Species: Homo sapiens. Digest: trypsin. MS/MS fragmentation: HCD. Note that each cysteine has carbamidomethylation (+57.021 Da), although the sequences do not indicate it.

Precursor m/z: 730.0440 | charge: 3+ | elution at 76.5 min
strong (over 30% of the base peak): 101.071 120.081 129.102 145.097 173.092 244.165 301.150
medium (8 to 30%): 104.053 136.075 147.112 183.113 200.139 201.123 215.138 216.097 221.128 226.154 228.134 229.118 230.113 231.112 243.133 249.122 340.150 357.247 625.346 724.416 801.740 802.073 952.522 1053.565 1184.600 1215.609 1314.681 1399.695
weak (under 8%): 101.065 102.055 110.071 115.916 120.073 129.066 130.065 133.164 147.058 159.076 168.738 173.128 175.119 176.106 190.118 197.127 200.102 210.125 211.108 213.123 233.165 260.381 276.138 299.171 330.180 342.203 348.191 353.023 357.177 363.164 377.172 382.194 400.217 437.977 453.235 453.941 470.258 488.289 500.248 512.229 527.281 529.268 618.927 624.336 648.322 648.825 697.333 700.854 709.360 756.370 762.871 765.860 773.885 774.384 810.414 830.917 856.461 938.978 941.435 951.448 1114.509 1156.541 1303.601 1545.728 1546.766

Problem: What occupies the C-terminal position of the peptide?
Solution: That is lysine (K).

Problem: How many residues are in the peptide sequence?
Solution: It contains 19 residues.

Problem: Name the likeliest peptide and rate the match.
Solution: TAQVELFSQMTDIVHMIPK
Confidence: confident
Runners-up: n/a

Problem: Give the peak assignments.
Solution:
101.071  immonium Q
102.055  immonium E
104.053  immonium M
110.071  immonium H
120.081  immonium F
129.102  y(1)-H2O
145.097  a(2)
147.112  y(1)
173.092  b(2)
200.102  internal AQ
200.139  internal QV-CO
201.123  internal VE-CO
211.108  internal VE-H2O
215.138  internal EL-CO
216.097  internal SQ
226.154  y(2)-H2O
228.134  internal QV
229.118  internal VE
243.133  internal EL
244.165  y(2)
299.171  internal AQV
301.150  b(3)
330.180  internal LFS-H2O
342.203  internal VEL
348.191  internal LFS
357.177  internal QVE
357.247  y(3)
363.164  internal FSQ
400.217  b(4)
470.258  internal QVEL
488.289  y(4)
512.229  b(5)-NH3
529.268  b(5)
624.336  b(6)-H2O
625.346  y(5)
648.322  y(11)-NH3(2+)
648.825  y(11)-NH3(2+) M+1
724.416  y(6)
773.885  y(13)(2+)
774.384  y(13)(2+) M+1
952.522  y(8)
1053.565  y(9)
1184.600  y(10)
1399.695  y(12)
1546.766  y(13)